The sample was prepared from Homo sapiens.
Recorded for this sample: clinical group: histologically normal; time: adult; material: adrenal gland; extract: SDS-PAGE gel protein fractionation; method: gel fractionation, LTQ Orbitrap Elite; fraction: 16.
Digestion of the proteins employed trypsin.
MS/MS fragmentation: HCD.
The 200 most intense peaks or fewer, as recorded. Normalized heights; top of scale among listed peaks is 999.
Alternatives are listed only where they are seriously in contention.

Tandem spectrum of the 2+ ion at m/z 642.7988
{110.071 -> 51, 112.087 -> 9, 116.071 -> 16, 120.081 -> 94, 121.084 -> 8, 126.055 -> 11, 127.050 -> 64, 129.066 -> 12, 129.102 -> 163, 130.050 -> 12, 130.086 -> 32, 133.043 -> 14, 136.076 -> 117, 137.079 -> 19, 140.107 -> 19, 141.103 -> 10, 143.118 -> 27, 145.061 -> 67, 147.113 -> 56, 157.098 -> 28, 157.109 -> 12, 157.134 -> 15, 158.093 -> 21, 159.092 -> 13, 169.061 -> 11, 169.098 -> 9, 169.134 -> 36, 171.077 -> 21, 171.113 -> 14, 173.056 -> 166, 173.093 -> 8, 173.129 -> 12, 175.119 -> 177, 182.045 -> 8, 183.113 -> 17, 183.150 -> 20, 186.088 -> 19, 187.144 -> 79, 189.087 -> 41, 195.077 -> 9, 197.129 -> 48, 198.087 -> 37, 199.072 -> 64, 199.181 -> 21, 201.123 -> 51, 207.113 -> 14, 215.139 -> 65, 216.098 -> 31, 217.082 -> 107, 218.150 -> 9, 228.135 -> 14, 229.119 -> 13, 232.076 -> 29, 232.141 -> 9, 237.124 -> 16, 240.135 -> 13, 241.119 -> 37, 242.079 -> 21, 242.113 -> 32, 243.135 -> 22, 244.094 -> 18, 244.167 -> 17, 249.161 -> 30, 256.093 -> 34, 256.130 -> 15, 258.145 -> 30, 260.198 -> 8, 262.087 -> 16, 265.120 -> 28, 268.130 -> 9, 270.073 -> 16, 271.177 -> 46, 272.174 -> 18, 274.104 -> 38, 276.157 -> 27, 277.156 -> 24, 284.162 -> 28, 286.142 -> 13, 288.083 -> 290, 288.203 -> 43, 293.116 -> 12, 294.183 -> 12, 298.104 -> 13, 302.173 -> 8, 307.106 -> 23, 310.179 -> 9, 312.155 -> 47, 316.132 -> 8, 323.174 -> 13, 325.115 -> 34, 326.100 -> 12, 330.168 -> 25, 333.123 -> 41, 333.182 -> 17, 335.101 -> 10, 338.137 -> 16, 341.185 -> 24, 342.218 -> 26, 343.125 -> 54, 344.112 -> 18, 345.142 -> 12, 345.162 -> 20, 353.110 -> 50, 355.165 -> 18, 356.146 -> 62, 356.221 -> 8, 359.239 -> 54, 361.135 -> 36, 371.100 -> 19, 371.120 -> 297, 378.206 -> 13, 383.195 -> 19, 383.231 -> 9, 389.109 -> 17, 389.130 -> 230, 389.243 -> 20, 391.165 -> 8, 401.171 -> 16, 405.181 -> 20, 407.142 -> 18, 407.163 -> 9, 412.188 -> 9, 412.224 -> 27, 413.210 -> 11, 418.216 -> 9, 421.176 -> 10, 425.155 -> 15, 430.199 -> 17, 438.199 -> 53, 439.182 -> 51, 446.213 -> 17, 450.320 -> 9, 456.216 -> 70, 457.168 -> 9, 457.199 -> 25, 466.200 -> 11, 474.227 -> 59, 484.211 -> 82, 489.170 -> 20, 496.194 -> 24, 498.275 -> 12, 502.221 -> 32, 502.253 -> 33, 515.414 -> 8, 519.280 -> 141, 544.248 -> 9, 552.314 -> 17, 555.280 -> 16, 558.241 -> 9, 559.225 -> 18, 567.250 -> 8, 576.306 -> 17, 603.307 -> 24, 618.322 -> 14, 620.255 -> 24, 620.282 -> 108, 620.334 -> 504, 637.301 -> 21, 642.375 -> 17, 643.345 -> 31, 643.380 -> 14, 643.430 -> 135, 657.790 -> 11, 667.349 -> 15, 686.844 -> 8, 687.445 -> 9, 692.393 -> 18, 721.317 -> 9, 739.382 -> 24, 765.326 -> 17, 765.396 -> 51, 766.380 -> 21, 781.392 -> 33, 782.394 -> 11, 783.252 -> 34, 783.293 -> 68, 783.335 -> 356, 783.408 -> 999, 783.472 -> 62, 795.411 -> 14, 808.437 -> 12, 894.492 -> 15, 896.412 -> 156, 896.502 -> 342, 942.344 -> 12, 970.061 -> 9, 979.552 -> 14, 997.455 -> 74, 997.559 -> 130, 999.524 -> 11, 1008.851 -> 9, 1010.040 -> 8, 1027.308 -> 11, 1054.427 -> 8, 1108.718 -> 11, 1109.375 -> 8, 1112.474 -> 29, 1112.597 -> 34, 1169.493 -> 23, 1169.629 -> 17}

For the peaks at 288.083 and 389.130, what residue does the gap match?
Spacing 101.047 -> threonine (T), residue mass 101.048.

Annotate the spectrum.
175.119 is y1 +R, 288.203 is y2 +L, 359.239 is y3 +A, 173.056 is b2 +N(+0.98)G, 288.083 is b3 +D, 389.130 is b4 +T, 502.221 is b5 +L, 157.109 is y1-H2O, 158.093 is y1-NH3, 271.177 is y2-NH3, 342.218 is y3-NH3, 270.073 is b3-H2O, 371.120 is b4-H2O, 145.061 is a2, 361.135 is a4, 256.093 is internal GDT-H2O, 274.104 is internal GDT, 312.155 is internal DTL-H2O, 330.168 is internal DTL, 333.123 is internal TC(+57.02)A, 345.162 is internal C(+57.02)AL, 112.087 is imm. R-NH3, 133.043 is imm. C(cam), 136.076 is imm. Y, 137.079 is imm. Y iso1

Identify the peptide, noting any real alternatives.
N(+0.98)GDTLYTC(+57.02)ALR - very strong

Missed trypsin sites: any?
Zero missed sites.

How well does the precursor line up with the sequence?
We calculate m/z 642.7981, so the error is +1.1 ppm.